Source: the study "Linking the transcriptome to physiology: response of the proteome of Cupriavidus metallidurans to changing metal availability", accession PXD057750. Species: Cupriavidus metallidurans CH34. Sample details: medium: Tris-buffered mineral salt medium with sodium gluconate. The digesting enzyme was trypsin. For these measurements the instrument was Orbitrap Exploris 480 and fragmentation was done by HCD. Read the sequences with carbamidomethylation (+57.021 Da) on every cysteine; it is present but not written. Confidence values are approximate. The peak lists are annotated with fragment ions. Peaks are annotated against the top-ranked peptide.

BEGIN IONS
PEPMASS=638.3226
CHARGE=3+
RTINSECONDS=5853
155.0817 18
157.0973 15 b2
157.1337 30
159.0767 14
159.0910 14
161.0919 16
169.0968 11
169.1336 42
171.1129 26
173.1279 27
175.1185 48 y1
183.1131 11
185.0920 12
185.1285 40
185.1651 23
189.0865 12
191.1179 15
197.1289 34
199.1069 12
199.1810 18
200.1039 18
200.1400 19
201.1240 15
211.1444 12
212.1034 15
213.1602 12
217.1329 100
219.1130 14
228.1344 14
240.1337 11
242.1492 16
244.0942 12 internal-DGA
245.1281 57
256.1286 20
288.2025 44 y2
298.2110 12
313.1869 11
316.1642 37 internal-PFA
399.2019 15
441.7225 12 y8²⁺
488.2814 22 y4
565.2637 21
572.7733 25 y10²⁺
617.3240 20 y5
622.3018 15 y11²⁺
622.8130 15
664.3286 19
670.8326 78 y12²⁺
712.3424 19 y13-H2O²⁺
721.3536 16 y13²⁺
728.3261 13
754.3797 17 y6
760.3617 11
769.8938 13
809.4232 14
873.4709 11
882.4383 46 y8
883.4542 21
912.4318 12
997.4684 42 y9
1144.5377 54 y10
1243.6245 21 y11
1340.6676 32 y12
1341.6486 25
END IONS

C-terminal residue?
Arginine, symbol R.

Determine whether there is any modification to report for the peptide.
Nope.

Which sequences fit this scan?
GVPFATPVFDGAHEAEIR
How sure: very strong

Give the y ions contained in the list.
y1, y2, y4, y5, y6, y8, y9, y10, y11, y12 and y13.

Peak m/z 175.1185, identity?
For m/z 175.1185, the assignment is y1: the last residue (R), charge 1+.